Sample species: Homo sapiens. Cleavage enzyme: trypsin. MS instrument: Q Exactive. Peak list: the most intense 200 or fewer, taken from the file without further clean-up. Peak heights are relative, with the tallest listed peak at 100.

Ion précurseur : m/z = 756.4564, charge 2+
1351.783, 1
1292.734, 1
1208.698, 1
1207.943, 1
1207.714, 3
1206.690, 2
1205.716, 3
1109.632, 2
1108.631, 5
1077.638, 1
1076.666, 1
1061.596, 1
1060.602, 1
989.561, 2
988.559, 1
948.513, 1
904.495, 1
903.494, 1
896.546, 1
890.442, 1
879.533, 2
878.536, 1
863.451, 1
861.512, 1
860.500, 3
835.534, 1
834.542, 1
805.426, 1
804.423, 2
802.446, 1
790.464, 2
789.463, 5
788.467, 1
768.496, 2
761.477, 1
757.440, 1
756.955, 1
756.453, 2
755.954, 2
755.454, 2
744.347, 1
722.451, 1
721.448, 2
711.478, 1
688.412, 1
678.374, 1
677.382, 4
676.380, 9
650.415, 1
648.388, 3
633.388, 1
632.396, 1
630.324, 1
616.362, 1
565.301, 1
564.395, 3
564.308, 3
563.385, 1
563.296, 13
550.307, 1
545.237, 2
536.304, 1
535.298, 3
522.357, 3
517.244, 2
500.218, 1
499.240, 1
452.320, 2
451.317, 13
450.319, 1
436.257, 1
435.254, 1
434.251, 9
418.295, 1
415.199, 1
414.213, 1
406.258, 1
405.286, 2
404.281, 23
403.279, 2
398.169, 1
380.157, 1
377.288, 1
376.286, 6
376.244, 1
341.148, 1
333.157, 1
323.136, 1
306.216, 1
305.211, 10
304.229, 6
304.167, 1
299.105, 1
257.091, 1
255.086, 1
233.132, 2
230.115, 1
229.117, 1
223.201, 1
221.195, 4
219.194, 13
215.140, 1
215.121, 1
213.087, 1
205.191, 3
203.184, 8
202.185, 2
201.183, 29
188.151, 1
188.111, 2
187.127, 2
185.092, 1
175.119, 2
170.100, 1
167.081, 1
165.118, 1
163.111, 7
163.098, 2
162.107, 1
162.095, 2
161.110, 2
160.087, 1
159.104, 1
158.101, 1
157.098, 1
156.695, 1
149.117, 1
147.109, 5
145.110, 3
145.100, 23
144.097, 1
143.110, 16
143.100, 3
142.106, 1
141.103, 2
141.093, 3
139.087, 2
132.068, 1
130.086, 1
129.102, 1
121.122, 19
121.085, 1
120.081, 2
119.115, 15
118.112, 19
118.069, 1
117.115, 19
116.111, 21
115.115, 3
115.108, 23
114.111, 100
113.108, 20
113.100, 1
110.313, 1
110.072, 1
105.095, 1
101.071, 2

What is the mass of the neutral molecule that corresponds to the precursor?
First m/z − 1.00728, then × 2: 1510.898 Da.

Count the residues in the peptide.
It contains 8 residues.

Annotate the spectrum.
Imm-Q at 101.071, reporter ion at 113.108, reporter ion at 114.111, reporter ion at 115.108, reporter ion at 115.115, reporter ion at 116.111, reporter ion at 117.115, reporter ion at 118.112, reporter ion at 119.115, reporter ion at 121.122, cleaved tag at 305.211, cleaved tag M+1 at 306.216, y4-17^2 at 376.244, a1 at 376.286, a1 M+1 at 377.288, b1 at 404.281, b1 M+1 at 405.286, y1 at 451.317, y1 M+1 at 452.320, y2 at 564.395, b3 at 616.362, y3 at 711.478, parent^2 at 756.453, parent^2 M+1 at 756.955, y4 at 768.496, y5-17 at 879.533, y5 at 896.546, b6 at 948.513, y7 at 1108.631, y7 M+1 at 1109.632

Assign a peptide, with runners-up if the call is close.
[iTRAQ8plex]-VPDQGFIK[iTRAQ8plex]
Assignment confidence: secure

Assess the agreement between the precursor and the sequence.
Taking 756.4557 as the calculated m/z, the error equals +0.9 ppm.

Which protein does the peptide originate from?
Small proline-rich protein 3 (SPRR3, Q9UBC9), residues 117 to 124.